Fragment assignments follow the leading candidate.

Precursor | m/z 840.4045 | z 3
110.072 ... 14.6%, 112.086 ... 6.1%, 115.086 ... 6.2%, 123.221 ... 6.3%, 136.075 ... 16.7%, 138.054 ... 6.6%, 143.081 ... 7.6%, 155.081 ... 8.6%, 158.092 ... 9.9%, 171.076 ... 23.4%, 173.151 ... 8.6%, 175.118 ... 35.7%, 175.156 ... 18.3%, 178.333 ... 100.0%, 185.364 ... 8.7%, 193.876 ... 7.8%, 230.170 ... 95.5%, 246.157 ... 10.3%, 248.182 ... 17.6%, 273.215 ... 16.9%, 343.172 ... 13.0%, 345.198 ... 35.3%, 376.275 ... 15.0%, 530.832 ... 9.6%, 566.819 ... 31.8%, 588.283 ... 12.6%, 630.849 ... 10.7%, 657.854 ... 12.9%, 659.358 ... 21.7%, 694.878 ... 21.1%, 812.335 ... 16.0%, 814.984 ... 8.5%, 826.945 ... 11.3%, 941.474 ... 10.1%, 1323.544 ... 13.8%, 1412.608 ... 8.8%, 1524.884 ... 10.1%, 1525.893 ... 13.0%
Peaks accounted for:
175.12,y1
246.16,y2
345.20,b1
566.82,b6^2
630.85,b7^2
659.36,b8^2
694.88,b9^2
158.09,y1-NH3
343.17,y3-NH3
112.09,imm. R-NH3
136.08,imm. Y
230.17,cleaved tag
Proposed sequence: (tmt)-DVK(tmt)ESDQGAYTC(cam)EAM(ox)NAR, 0.90
Modifications: a TMT 6/10/11-plex tag on the N-terminus, a TMT 6/10/11-plex tag on K3, carbamidomethylation on C12 and oxidation on M15
Formula: C97[13C]8H169N27[15N]2O38S2
Monoisotopic mass: 2518.1834 Da
Mass error: +3.3 ppm
Share of listed intensity explained: 44%
Bond coverage: 7 of 17
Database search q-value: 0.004
Protein's organism: Homo sapiens
Neutral mass: 2518.192 Da

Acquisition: The biological source of the sample is Homo sapiens. Proteins were cut into peptides with trypsin. Instrument and fragmentation method: TripleTOF 5600, HCD.